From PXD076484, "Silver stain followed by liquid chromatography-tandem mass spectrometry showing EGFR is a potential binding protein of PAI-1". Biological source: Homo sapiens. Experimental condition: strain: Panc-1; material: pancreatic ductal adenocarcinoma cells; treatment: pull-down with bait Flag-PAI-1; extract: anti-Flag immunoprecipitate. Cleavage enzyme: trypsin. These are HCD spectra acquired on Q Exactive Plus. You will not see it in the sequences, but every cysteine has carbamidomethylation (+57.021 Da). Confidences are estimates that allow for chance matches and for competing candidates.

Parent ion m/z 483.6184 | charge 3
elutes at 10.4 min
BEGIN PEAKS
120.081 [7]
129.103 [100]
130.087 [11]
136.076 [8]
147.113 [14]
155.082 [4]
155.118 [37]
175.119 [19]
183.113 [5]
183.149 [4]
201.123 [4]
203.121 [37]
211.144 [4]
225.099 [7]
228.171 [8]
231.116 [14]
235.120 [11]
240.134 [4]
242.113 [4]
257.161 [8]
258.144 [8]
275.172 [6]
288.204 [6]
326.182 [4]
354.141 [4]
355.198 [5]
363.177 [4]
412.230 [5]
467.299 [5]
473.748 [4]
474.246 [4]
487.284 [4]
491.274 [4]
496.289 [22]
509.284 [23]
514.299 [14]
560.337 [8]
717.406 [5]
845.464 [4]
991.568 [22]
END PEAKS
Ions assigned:
| m/z | ion |
|---|---|
| 147.113 | y1 |
| 275.172 | y2 |
| 412.230 | y3 |
| 509.284 | y4 |
| 991.568 | y9 |
| 496.289 | y9^2 |
| 560.337 | y10^2 |
| 231.116 | b2 |
| 129.103 | y1-18 |
| 130.087 | y1-17 |
| 257.161 | y2-18 |
| 258.144 | y2-17 |
| 491.274 | y4-18 |
| 487.284 | y9-18^2 |
| 203.121 | a2 |
| 242.113 | internal-PGS |
| 355.198 | internal-PGSI |
| 363.177 | internal-PHQ |
Peptide call: VMVKPGSIKPHQK
Reliability: almost certain
Chemical formula: C65H113N19O16S
Theoretical neutral mass: 1447.8333 Da
Error: +0.0 ppm
Matched intensity: 63%
Bond coverage: 7 of 12
Protein: Elongation factor Tu, mitochondrial (TUFM, P49411)
Protein positions: 342-354
Cleavage: one end was not made by the enzyme
Residues the ladder does not order: V1-M2, P5-K9